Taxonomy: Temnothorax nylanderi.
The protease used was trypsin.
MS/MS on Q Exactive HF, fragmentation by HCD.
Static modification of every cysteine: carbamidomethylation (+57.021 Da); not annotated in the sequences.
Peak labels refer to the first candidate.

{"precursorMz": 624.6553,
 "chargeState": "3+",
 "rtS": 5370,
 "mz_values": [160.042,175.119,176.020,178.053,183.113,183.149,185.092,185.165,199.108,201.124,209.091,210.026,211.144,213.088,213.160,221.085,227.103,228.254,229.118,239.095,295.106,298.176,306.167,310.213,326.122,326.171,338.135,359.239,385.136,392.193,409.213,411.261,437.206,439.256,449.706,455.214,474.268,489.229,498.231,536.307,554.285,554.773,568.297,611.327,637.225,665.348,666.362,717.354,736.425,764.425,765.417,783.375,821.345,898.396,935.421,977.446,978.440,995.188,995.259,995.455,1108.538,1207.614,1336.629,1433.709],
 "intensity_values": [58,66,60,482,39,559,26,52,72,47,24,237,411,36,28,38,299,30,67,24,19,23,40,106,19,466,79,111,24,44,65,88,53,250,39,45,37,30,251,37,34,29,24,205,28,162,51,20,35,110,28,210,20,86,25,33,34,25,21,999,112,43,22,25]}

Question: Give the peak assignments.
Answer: 175.119: y1 +R; 359.239: y3 +LA; 474.268: y4 +D; 611.327: y5 +H; 306.167: y5++; 783.375: y7 +GD; 392.193: y7++; 898.396: y8 +D; 449.706: y8++; 995.455: y9 +P; 498.231: y9++; 1108.538: y10 +I; 554.773: y10++; 1207.614: y11 +V; 1433.709: y13 +PE; 717.354: y13++; 211.144: b2 +PI; 310.213: b3 +V; 439.256: b4 +E; 536.307: b5 +P; 665.348: b6 +E; 764.425: b7 +V; 977.446: y9-H2O; 489.229: y9-H2O++; 183.149: a2; 411.261: a4; 736.425: a7; 185.092: int PD-CO; 185.165: int IV-CO; 199.108: int EP-CO; 201.124: int VE-CO; 209.091: int EP-H2O; 213.088: int PD; 213.160: int IV; 227.103: int EP; 229.118: int VE; 326.171: int VEP; 385.136: int PDGD; 455.214: int VEPE; 637.225: int PDGDHD

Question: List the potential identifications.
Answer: {"PIVEPEVIPDGDHDLAR": 0.99}

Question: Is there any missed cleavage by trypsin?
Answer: None.